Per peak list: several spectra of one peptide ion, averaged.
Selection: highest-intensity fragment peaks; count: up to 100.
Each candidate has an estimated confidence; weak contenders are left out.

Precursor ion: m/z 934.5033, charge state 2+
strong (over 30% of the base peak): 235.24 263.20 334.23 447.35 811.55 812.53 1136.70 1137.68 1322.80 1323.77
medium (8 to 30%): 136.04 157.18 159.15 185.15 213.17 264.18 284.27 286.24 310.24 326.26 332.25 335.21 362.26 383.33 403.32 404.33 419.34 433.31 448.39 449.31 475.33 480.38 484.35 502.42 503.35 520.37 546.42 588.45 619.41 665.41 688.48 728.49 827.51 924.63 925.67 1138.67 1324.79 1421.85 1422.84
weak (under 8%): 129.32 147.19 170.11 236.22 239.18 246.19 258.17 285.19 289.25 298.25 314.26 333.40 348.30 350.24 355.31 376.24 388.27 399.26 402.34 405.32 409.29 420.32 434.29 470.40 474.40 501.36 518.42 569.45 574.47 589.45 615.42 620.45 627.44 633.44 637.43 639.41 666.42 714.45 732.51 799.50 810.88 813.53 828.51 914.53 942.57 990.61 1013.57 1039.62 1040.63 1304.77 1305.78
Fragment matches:
147.19 y1+
310.24 y2+
409.29 y3+
480.38 y4+
627.44 y5+
811.55 y7+
924.63 y8+
520.37 y9++
1136.70 y10+
1322.80 y11+
1421.85 y12+
263.20 b2+
334.23 b3+
447.35 b4+
546.42 b5+
732.51 b6+
1304.77 y11-H2O+
235.24 a2+
419.34 a4+
518.42 a5+
159.15 imm W
448.39 b4+ isotope
812.53 y7+ isotope
1137.68 y10+ isotope
1323.77 y11+ isotope
1422.84 y12+ isotope
Likeliest peptide: YVAIVWPDIPSFAVYK [99%]
Modifications: none | Chemical formula: C94H134N18O22 | Calculated mass: 1866.9920 Da | Share of listed intensity explained: 54% | Bond coverage: 13 of 15 | Residues whose order the peaks leave open: Y1-V2, P10-S11

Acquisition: Sample from Zea mays. Which fragmentation method? HCD. Expect fragment mass errors of up to 0.5 m/z.